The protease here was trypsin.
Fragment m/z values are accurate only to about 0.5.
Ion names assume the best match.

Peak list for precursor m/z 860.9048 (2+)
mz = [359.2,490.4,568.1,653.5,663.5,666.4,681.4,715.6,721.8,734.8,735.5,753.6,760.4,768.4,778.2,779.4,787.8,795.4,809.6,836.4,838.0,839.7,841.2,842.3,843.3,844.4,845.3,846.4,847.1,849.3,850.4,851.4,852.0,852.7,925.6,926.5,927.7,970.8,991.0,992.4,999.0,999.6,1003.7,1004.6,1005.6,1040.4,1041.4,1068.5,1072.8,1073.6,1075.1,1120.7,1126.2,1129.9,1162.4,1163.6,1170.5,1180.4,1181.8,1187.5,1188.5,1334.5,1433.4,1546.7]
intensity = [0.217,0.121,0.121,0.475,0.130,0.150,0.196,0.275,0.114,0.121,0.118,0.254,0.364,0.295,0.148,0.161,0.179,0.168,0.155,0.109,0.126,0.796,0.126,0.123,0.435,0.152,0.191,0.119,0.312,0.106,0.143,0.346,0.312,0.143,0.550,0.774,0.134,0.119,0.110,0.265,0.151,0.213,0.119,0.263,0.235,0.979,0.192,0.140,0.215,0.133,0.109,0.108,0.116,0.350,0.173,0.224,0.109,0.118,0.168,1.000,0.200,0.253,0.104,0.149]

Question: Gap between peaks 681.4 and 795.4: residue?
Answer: A residue mass of 114.0, that of asparagine (N), matches the observed gap of 114.0.

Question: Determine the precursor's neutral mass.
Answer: Neutral mass = 2 × (m/z − 1.00728) = 1719.795 Da.

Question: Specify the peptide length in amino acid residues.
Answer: Residues: 15.

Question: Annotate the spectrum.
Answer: {"359.2": "y3", "490.4": "y4", "653.5": "y5", "768.4": "y6", "839.7": "y7", "926.5": "y8", "1040.4": "y9", "1187.5": "y10", "1334.5": "y11", "681.4": "b6", "795.4": "b7", "1068.5": "b10", "1546.7": "b14", "1170.5": "y10-NH3", "663.5": "b6-H2O", "852.0": "precursor-H2O²⁺", "927.7": "y8+i", "1041.4": "y9+i", "1188.5": "y10+i"}

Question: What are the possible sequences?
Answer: LGESFFNSADYMAIR - high, 99%

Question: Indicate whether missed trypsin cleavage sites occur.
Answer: No site was missed.

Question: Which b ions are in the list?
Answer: b6, b7, b10 and b14.